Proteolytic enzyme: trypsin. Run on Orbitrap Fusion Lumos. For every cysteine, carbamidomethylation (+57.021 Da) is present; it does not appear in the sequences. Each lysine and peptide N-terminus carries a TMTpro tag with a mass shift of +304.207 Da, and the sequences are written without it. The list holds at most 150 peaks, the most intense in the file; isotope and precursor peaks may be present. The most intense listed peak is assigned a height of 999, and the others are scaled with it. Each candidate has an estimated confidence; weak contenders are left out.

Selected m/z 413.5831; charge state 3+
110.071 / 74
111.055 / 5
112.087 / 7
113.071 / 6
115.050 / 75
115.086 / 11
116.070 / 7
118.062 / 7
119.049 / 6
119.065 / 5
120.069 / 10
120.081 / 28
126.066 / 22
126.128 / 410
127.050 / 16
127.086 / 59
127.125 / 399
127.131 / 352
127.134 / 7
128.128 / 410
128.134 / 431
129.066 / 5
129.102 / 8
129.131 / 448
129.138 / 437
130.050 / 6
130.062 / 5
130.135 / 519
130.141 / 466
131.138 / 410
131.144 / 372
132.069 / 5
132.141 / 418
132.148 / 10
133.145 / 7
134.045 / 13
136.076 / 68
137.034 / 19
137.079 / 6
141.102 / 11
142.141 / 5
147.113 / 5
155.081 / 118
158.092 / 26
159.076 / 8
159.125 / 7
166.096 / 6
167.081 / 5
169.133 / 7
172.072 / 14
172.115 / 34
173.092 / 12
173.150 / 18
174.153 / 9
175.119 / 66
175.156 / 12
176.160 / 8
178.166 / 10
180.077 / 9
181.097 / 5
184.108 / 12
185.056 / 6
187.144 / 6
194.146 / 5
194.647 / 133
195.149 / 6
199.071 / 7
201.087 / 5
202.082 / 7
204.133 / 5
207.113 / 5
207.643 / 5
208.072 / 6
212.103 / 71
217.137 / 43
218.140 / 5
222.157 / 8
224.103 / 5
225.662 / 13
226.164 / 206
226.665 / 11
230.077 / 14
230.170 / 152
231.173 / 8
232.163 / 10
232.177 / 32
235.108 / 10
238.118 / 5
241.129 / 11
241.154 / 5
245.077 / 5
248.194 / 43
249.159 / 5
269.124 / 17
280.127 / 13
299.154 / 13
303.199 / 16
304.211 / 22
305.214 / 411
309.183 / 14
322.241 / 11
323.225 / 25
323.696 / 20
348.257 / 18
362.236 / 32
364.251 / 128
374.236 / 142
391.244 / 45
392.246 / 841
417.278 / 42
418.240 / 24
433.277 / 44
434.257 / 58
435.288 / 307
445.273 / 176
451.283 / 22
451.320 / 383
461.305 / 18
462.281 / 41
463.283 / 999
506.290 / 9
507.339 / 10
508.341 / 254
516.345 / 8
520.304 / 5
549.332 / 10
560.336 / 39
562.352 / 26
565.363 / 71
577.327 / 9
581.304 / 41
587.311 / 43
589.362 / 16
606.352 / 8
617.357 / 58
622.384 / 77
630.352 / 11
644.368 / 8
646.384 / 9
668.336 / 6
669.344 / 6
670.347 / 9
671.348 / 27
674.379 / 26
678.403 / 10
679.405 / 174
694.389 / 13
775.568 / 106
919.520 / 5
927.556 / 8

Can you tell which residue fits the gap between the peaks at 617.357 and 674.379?
The match is glycine (G): gap 57.022, residue mass 57.021.

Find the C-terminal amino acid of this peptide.
K, lysine.

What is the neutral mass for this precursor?
1237.727 Da, i.e. (m/z − 1.00728) × 3.

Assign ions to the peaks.
115.050 [internal GG] | 126.128 [reporter] | 127.086 [internal PG-CO] | 127.125 [reporter] | 127.131 [reporter] | 127.134 [reporter] | 128.128 [reporter] | 128.134 [reporter] | 129.131 [reporter] | 129.138 [reporter] | 130.135 [reporter] | 130.141 [reporter] | 131.138 [reporter] | 131.144 [reporter] | 132.141 [reporter] | 132.148 [reporter] | 133.145 [reporter] | 155.081 [internal PG] | 172.072 [internal GGG] | 212.103 [internal PGG] | 226.164 [y1 2+] | 226.665 [y1 2+ isotope] | 269.124 [internal PGGG] | 305.214 [intact tag] | 364.251 [a1] | 392.246 [b1] | 435.288 [a2] | 445.273 [b2-H2O] | 451.320 [y1] | 463.283 [b2] | 508.341 [y2] | 560.336 [b3] | 565.363 [y3] | 589.362 [a4] | 617.357 [b4] | 622.384 [y4] | 646.384 [a5] | 674.379 [b5] | 679.405 [y5]

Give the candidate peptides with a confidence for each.
SAPGGGGK, very strong

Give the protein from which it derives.
LIM and SH3 domain protein 1 (Lasp1, Q61792), residues 200 to 207.

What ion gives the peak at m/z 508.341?
The peak at m/z 508.341 comes from y2, that is, the last 2 residues (GK), charge 1+.

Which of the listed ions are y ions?
y1, y2, y3, y4 and y5.